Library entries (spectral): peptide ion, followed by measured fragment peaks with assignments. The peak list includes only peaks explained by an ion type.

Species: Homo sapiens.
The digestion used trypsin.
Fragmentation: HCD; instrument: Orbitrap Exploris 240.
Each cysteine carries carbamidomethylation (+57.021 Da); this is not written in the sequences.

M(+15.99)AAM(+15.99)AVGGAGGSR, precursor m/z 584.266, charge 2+
• mz 155.081, I 6, annotation b2-64
• mz 158.092, I 3, annotation y1-17
• mz 175.119, I 9, annotation y1
• mz 191.085, I 28, annotation a2
• mz 219.080, I 53, annotation b2
• mz 226.119, I 12, annotation b3-64
• mz 272.107, I 4, annotation b3-18
• mz 290.117, I 44, annotation b3
• mz 373.154, I 6, annotation b4-64
• mz 376.194, I 10, annotation y4
• mz 437.151, I 9, annotation b4
• mz 439.712, I 4, annotation y10^2
• mz 444.190, I 8, annotation b5-64
• mz 504.251, I 10, annotation y6
• mz 508.191, I 9, annotation b5
• mz 543.259, I 11, annotation y7-18
• mz 544.250, I 5, annotation y7-17
• mz 552.269, I 5, annotation p-64^2
• mz 561.273, I 100, annotation y7
• mz 660.343, I 51, annotation y8
• mz 731.379, I 59, annotation y9
• mz 814.417, I 36, annotation y10-64
• mz 878.416, I 20, annotation y10
• mz 885.453, I 22, annotation y11-64
How sure: 0.99

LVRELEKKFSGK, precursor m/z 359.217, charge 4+
• mz 102.055, I 10, annotation imm. E
• mz 120.081, I 15, annotation imm. F
• mz 129.102, I 100, annotation y1-18
• mz 130.086, I 16, annotation y1-17
• mz 147.113, I 13, annotation y1
• mz 185.165, I 18, annotation a2
• mz 186.123, I 7, annotation y2-18
• mz 204.134, I 15, annotation y2
• mz 275.154, I 6, annotation y5-17^2
• mz 283.667, I 6, annotation y5^2
• mz 291.165, I 21, annotation y3
• mz 339.201, I 5, annotation y6-17^2
• mz 347.714, I 11, annotation y6^2
• mz 385.218, I 7, annotation int VRE
• mz 407.901, I 10, annotation y10^3
• mz 420.223, I 5, annotation y4-18
• mz 438.233, I 36, annotation y4
• mz 440.926, I 52, annotation y11^3
• mz 470.309, I 6, annotation a4
• mz 498.305, I 18, annotation b4
• mz 566.328, I 23, annotation y5
• mz 644.367, I 9, annotation b11^2
How sure: 0.99

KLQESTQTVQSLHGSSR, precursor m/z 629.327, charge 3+
• mz 101.071, I 34, annotation imm. Q
• mz 110.071, I 41, annotation imm. H
• mz 175.119, I 29, annotation y1
• mz 345.137, I 25, annotation int QES
• mz 406.203, I 76, annotation y4
• mz 543.260, I 100, annotation y5
• mz 656.339, I 26, annotation y6
• mz 743.376, I 85, annotation y7
• mz 814.393, I 30, annotation y15-17^2
• mz 815.411, I 51, annotation b7
• mz 871.434, I 92, annotation y8
• mz 970.509, I 33, annotation y9
How sure: 0.99